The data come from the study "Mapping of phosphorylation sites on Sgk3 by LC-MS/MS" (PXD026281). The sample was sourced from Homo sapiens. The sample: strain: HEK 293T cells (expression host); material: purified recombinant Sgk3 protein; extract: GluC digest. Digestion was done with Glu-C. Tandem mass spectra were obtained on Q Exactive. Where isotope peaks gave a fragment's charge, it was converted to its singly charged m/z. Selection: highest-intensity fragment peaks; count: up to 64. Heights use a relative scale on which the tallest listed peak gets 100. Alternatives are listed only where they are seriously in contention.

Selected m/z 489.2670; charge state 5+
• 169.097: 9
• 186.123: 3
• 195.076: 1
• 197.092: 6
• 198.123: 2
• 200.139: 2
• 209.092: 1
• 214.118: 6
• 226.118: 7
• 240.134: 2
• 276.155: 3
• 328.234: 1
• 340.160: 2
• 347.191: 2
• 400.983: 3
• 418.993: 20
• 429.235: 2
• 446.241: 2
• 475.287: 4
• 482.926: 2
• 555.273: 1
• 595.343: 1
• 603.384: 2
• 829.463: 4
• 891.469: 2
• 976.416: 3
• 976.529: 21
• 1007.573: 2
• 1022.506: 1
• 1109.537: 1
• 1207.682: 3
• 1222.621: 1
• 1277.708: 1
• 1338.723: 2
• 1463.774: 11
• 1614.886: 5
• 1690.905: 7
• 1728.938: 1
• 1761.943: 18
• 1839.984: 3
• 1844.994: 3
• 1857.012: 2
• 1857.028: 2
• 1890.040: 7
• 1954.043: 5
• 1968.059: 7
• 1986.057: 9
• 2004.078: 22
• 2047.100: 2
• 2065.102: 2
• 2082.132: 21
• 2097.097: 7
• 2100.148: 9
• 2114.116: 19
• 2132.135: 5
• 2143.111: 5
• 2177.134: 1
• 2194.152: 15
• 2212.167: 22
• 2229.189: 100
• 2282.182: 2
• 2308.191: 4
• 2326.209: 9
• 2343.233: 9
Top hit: VNPQNKAARLQISMC[+57.0215]QKKAKE
Confidence: confident, 99%
Chemical formula: C102H180N34O31S2
Theoretical neutral mass: 2441.2995 Da
Mass error: -0.4 ppm
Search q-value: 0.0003
Species: Homo sapiens
Observed mass: 2441.299 Da
Peak identities:
• 169.097: 9 ?
• 186.123: 3 a2
• 195.076: 1 ?
• 197.092: 6 b2-NH3
• 198.123: 2 int. PQ-CO
• 200.139: 2 int. KA
• 209.092: 1 ?
• 214.118: 6 b2
• 226.118: 7 int. PQ
• 240.134: 2 ?
• 276.155: 3 y2
• 328.234: 1 int. KKA
• 340.160: 2 int. NPQ
• 347.191: 2 y3
• 400.983: 3 ?
• 418.993: 20 ?
• 429.235: 2 ?
• 446.241: 2 y7++
• 475.287: 4 y4
• 482.926: 2 ?
• 555.273: 1 y9++
• 595.343: 1 ?
• 603.384: 2 y5
• 829.463: 4 ?
• 891.469: 2 y7
• 976.416: 3 ?
• 976.529: 21 ?
• 1007.573: 2 ?
• 1022.506: 1 y8
• 1109.537: 1 y9
• 1207.682: 3 ?
• 1222.621: 1 y10
• 1277.708: 1 ?
• 1338.723: 2 ?
• 1463.774: 11 y12
• 1614.886: 5 ?
• 1690.905: 7 y14
• 1728.938: 1 ?
• 1761.943: 18 y15
• 1839.984: 3 ?
• 1844.994: 3 ?
• 1857.012: 2 ?
• 1857.028: 2 ?
• 1890.040: 7 y16
• 1954.043: 5 ?
• 1968.059: 7 ?
• 1986.057: 9 y17-H2O
• 2004.078: 22 y17
• 2047.100: 2 ?
• 2065.102: 2 ?
• 2082.132: 21 ?
• 2097.097: 7 ?
• 2100.148: 9 ?
• 2114.116: 19 y18-H2O
• 2132.135: 5 y18
• 2143.111: 5 ?
• 2177.134: 1 ?
• 2194.152: 15 ?
• 2212.167: 22 y19-NH3
• 2229.189: 100 y19
• 2282.182: 2 ?
• 2308.191: 4 ?
• 2326.209: 9 y20-NH3
• 2343.233: 9 y20